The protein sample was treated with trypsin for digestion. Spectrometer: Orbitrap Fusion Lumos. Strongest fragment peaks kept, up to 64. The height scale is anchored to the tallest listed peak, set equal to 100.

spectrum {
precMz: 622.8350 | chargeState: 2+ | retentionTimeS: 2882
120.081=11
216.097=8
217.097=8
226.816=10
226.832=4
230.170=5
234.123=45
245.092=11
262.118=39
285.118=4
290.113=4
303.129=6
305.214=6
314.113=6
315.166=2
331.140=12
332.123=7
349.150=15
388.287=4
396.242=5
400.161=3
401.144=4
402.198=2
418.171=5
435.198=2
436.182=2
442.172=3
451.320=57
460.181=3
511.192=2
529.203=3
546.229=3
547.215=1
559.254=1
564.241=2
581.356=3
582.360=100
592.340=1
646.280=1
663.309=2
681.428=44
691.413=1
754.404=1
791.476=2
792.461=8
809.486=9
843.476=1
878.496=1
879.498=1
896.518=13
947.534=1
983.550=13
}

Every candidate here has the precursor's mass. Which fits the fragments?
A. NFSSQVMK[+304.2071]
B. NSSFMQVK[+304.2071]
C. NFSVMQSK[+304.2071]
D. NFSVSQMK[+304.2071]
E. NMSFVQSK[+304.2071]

It's A: NFSSQVMK[+304.2071].

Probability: 99%
Marked peaks:
| m/z | ion |
|---|---|
| 120.08 | Imm-F |
| 216.10 | internal-SQ |
| 234.12 | a2 |
| 245.09 | b2-17 |
| 262.12 | b2 |
| 285.12 | internal-SSQ-18 |
| 303.13 | internal-SSQ |
| 305.21 | intact tag |
| 315.17 | internal-SQV |
| 331.14 | b3-18 |
| 332.12 | b3-17 |
| 349.15 | b3 |
| 402.20 | internal-SSQV |
| 418.17 | b4-18 |
| 436.18 | b4 |
| 451.32 | y1 |
| 546.23 | b5-18 |
| 547.22 | b5-17 |
| 564.24 | b5 |
| 582.36 | y2 |
| 646.28 | b6-17 |
| 663.31 | b6 |
| 681.43 | y3 |
| 791.48 | y4-18 |
| 792.46 | y4-17 |
| 809.49 | y4 |
| 879.50 | y5-17 |
| 896.52 | y5 |
| 983.55 | y6 |